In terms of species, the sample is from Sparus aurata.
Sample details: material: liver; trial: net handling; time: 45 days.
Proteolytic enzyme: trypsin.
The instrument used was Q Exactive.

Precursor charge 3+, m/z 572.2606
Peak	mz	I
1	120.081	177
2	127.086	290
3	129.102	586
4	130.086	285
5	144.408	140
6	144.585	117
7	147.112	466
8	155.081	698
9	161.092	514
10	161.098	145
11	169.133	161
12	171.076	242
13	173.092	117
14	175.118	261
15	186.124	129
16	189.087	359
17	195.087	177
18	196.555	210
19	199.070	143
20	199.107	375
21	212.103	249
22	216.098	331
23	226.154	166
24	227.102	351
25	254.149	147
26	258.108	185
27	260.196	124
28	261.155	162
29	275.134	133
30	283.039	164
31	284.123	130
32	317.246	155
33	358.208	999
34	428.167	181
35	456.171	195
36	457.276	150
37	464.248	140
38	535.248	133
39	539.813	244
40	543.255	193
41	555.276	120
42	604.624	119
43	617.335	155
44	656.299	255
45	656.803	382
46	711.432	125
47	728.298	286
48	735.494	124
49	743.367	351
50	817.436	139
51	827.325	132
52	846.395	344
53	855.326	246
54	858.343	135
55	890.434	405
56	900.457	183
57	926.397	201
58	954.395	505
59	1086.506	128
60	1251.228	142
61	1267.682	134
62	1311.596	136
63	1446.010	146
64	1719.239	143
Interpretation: TSSQPEGGDFDHVPNK - 0.90
Formula: C72H107N21O28; Error: +0.3 ppm; Matched intensity: 36%; From protein: Metaxin (MTX1, A0A671WW56); Organism: Sparus aurata; Precursor neutral mass: 1713.760 Da; Stretches of unproven order: T1-S2, S3-Q4, P5-E6, G7-H12
Annotated peaks:
120.08	imm. F
129.10	y1-H2O
130.09	y1-NH3
147.11	y1
161.09	a2
171.08	b2-H2O
189.09	b2
258.11	b3-H2O
261.16	y2
284.12	internal PEG
358.21	y3
456.17	internal PEGGD
457.28	y4
543.26	y10++
656.30	y12++
656.80	y12++ M+1
1311.60	y12